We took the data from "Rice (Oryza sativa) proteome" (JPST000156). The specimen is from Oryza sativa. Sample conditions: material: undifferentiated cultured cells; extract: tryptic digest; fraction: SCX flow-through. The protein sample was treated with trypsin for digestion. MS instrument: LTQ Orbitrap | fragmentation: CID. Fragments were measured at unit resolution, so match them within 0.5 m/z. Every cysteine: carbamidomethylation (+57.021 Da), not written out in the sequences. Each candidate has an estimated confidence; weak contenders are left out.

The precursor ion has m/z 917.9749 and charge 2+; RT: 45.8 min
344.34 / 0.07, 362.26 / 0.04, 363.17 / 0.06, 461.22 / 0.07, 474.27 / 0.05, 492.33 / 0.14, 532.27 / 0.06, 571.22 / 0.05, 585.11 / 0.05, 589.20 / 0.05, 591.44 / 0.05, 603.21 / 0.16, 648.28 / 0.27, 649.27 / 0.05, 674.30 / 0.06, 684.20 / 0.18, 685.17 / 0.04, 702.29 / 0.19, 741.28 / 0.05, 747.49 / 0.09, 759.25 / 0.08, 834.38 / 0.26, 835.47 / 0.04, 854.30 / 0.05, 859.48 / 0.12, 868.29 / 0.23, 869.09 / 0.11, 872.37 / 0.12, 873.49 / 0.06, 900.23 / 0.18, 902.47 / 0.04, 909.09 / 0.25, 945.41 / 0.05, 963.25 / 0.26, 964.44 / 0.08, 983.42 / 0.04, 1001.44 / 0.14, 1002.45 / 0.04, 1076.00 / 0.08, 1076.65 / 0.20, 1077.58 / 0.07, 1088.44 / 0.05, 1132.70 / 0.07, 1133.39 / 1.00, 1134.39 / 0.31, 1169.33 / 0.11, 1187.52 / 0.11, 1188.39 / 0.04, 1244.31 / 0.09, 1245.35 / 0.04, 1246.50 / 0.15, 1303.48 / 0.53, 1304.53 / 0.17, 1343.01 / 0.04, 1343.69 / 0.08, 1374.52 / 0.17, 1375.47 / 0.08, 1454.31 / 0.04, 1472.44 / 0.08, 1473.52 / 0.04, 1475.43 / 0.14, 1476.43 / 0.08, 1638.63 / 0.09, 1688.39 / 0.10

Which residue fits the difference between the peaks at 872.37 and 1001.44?
Gap 129.07: glutamate (E), residue mass 129.04.

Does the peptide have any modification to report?
No, none to report.

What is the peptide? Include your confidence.
VPYTAGIGLESVGVETDK [almost certain]

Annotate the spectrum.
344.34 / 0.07 ?, 362.26 / 0.04 ?, 363.17 / 0.06 y3, 461.22 / 0.07 b4, 474.27 / 0.05 ?, 492.33 / 0.14 y4, 532.27 / 0.06 b5, 571.22 / 0.05 b6-H2O, 585.11 / 0.05 ?, 589.20 / 0.05 b6, 591.44 / 0.05 ?, 603.21 / 0.16 ?, 648.28 / 0.27 y6, 649.27 / 0.05 y6 iso1, 674.30 / 0.06 a7, 684.20 / 0.18 b7-H2O, 685.17 / 0.04 b7-H2O iso1, 702.29 / 0.19 b7, 741.28 / 0.05 b8-H2O, 747.49 / 0.09 y7, 759.25 / 0.08 b8, 834.38 / 0.26 y8, 835.47 / 0.04 y8 iso1, 854.30 / 0.05 b9-H2O, 859.48 / 0.12 y17-H2O++, 868.29 / 0.23 y17++, 869.09 / 0.11 ?, 872.37 / 0.12 b9, 873.49 / 0.06 b9 iso1, 900.23 / 0.18 ?, 902.47 / 0.04 ?, 909.09 / 0.25 prec-H2O++, 945.41 / 0.05 y9-H2O, 963.25 / 0.26 y9, 964.44 / 0.08 y9 iso1, 983.42 / 0.04 b10-H2O, 1001.44 / 0.14 b10, 1002.45 / 0.04 b10 iso1, 1076.00 / 0.08 ?, 1076.65 / 0.20 y10, 1077.58 / 0.07 y10 iso1, 1088.44 / 0.05 b11, 1132.70 / 0.07 ?, 1133.39 / 1.00 y11, 1134.39 / 0.31 y11 iso1, 1169.33 / 0.11 b12-H2O, 1187.52 / 0.11 b12, 1188.39 / 0.04 b12 iso1, 1244.31 / 0.09 b13, 1245.35 / 0.04 b13 iso1, 1246.50 / 0.15 y12, 1303.48 / 0.53 y13, 1304.53 / 0.17 y13 iso1, 1343.01 / 0.04 ?, 1343.69 / 0.08 b14, 1374.52 / 0.17 y14, 1375.47 / 0.08 y14 iso1, 1454.31 / 0.04 ?, 1472.44 / 0.08 ?, 1473.52 / 0.04 ?, 1475.43 / 0.14 y15, 1476.43 / 0.08 y15 iso1, 1638.63 / 0.09 y16, 1688.39 / 0.10 ?

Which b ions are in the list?
b4, b5, b6, b7, b8, b9, b10, b11, b12, b13 and b14.

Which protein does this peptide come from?
Dihydrolipoyl dehydrogenase (Os01g0328700, A0A9K3Y894), residues 311 to 328.